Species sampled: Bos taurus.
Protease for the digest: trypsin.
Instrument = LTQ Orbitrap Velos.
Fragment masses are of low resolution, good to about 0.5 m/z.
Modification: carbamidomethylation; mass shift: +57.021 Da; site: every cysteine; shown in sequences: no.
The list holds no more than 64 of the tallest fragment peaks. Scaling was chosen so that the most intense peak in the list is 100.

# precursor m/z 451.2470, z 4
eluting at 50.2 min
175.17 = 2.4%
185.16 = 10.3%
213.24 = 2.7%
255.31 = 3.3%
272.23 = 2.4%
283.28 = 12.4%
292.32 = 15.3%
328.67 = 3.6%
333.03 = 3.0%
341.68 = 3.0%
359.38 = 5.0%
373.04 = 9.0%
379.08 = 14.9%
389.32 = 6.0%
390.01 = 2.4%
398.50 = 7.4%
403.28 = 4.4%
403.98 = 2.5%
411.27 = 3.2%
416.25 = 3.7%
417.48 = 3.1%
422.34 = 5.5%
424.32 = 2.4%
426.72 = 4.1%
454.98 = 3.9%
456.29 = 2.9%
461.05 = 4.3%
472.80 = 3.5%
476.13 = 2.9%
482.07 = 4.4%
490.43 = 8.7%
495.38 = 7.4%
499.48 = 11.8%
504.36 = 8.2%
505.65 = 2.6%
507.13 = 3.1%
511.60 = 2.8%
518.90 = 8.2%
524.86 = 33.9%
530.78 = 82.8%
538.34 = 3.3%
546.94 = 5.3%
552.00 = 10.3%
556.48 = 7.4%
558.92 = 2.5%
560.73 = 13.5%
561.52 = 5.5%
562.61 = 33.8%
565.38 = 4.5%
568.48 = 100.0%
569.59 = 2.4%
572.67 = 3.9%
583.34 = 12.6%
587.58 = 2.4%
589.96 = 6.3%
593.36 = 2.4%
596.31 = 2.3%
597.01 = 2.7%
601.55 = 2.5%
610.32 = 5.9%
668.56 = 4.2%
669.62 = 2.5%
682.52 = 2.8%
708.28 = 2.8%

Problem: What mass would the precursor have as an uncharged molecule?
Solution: 1800.959 Da, calculated as (m/z − 1.00728) × 4.

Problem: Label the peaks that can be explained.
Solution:
* 175.17 = y1 +R
* 272.23 = y2 +P
* 583.34 = y5 +HSS
* 292.32 = y5++
* 499.48 = y9++
* 379.08 = y10+++ +H
* 530.78 = y14+++
* 213.24 = b2 +VL
* 668.56 = b6
* 504.36 = b9++ +HDS
* 560.73 = b10++ +L
* 490.43 = y9-H2O++
* 552.00 = b10-H2O++
* 185.16 = a2

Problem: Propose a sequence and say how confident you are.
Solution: VLARLDHDSLVHSSPR
Match confidence: 99%